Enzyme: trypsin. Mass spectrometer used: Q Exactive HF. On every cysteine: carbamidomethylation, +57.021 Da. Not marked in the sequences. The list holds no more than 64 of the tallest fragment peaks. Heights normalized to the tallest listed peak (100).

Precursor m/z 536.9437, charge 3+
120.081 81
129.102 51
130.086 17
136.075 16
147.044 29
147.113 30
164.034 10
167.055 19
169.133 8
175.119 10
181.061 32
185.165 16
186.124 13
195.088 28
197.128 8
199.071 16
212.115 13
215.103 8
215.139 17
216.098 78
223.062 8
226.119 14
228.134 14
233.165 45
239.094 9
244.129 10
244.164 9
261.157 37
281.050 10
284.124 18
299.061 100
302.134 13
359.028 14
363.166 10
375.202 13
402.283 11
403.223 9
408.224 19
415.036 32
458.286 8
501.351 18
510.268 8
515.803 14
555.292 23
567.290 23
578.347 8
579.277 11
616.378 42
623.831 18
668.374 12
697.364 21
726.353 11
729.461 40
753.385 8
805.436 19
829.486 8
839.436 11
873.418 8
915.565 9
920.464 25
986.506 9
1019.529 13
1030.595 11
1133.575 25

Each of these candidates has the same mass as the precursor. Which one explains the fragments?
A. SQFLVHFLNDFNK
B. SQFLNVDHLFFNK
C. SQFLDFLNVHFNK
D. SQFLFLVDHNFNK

Best fit: B
b and y ions with a match: 9 for A, 16 for B, 9 for C and 11 for D.

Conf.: 99%
What each peak is:
imm(F) 120.081
b2 216.098
y1-H2O 129.102
y2 261.157
y1 147.113
y7 920.464
y9 1133.575
y4 555.292
y9²⁺ 567.290
y11²⁺ 697.364
y3 408.224
y6 805.436
y10²⁺ 623.831
y1-NH3 130.086
b2-NH3 199.071
y8 1019.529
internal FLN 375.202
y5 668.374
y2-NH3 244.129
b3 363.166
y6²⁺ 403.223
y8²⁺ 510.268